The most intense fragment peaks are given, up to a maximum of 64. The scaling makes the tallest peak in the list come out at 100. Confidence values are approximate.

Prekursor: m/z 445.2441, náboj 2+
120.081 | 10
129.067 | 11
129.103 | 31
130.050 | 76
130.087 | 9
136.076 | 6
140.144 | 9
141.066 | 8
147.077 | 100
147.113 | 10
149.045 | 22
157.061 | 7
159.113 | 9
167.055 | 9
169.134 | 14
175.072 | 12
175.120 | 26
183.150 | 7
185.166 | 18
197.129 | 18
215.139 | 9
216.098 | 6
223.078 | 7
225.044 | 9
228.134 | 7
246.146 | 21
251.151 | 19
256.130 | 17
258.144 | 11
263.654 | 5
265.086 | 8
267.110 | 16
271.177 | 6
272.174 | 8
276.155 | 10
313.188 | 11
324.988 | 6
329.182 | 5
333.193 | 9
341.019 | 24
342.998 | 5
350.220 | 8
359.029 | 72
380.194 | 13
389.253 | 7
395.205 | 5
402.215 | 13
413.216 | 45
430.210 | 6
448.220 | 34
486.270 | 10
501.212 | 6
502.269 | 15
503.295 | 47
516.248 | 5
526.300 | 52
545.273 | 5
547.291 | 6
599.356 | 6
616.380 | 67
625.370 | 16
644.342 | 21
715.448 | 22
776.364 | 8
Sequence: KFGDPVVQ [firm]
Modifications: none | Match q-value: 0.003 | Protein match: Heat shock 70 kDa protein 1A (HSPA1A, P0DMV8) | Order taken from the database: K1-G3
Fragment matches: {"120.08": "immonium F", "129.07": "y1-H2O", "130.05": "y1-NH3", "147.08": "y1", "216.10": "b4-NH3(2+)", "228.13": "y2-H2O", "246.15": "y2", "333.19": "b3", "430.21": "b4-H2O", "448.22": "b4", "545.27": "b5", "644.34": "b6"}

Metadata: The biological material was derived from Homo sapiens. Sample conditions: strain: HEK293T; material: cells; genotype: Flag-YAP with HA-TAK1 kinase-dead overexpression; extract: anti-Flag immunoprecipitate (YAP). Enzyme: trypsin. Instrument and fragmentation method: LTQ Orbitrap Elite, HCD.